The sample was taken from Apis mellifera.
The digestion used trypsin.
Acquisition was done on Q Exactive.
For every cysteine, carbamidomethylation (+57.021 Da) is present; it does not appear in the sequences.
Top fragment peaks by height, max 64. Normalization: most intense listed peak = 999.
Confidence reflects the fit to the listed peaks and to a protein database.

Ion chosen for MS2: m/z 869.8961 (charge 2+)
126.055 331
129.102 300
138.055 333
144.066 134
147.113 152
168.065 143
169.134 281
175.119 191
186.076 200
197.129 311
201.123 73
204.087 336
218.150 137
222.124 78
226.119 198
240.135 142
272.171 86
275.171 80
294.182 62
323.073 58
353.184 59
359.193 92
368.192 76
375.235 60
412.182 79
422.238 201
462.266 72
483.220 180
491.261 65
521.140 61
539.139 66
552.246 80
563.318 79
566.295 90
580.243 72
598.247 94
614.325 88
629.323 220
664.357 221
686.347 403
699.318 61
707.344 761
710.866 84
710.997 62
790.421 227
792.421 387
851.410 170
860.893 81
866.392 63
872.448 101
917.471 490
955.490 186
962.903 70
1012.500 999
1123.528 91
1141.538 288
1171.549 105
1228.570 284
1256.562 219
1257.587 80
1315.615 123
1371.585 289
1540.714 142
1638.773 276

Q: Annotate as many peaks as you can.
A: y1 at 175.119, y3 at 375.235, y4 at 462.266, y5 at 563.318, y6 at 664.357, y7 at 792.421, y8 at 955.490, y9 at 1012.500, y10 at 1141.538, y11 at 1256.562, y12 at 1371.585, b2 at 240.135, b3 at 368.192, b4 at 483.220, b5 at 598.247, y10-H2O at 1123.528, b2-H2O at 222.124, b5-H2O at 580.243, p-H2O++ at 860.893

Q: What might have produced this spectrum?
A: (pyro)-QKQDDEGYQTTSSIR, secure

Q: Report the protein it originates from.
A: Protein farnesyltransferase subunit beta (LOC102656263, A0A7M7GT09), residues 23 to 37.